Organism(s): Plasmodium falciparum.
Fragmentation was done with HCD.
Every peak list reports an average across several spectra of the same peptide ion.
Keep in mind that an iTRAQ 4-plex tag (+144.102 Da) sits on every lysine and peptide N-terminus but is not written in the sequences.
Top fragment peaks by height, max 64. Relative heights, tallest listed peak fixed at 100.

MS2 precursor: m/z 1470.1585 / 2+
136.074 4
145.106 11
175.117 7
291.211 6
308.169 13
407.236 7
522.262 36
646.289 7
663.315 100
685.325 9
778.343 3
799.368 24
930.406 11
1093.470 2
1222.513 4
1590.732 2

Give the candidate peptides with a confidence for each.
YVDYNMYEQPENMNLIDPNNYR 0.99

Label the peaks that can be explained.
y1 175.12; y5 663.32; y6 778.34; b1 308.17; b2 407.24; b3 522.26; b4 685.33; b5 799.37; b6 930.41; b7 1093.47; b8 1222.51; y5-NH3 646.29; Imm-Y 136.07; intact tag 145.11